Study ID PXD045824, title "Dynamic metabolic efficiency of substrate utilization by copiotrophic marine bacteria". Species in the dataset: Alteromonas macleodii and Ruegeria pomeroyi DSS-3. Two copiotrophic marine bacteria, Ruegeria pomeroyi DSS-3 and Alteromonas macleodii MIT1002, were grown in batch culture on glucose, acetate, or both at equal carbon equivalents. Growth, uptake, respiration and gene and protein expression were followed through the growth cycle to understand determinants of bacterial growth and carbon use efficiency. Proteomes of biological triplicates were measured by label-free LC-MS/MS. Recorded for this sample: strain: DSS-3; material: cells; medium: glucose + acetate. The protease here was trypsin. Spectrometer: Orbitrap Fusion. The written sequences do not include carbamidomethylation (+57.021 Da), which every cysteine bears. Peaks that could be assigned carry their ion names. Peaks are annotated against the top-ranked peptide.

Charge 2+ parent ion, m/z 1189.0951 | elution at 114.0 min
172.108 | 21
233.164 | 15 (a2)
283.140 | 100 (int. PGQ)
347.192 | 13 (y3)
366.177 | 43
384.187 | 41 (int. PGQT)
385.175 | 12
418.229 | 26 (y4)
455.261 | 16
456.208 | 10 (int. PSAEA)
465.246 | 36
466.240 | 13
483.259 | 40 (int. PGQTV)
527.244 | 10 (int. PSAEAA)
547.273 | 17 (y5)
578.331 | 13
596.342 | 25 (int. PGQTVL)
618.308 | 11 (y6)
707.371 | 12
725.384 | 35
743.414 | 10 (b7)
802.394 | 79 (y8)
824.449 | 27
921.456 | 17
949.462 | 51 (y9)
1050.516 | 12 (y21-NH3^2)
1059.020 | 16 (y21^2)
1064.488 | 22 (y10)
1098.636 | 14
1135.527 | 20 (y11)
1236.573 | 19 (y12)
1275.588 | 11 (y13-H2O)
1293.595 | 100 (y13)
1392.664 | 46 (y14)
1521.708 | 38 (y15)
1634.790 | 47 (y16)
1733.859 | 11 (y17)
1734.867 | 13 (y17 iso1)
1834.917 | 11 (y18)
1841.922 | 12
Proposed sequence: FLPGQTVLEVGTADFPSAEAAEK (99%)
Monoisotopic mass: 2376.1849 Da; From protein: NifU domain protein (SPO0382, Q5LXH0); Residues: 16-38; Residues the ladder does not order: F1-L2, P3-Q5, P16-S17, A21-K23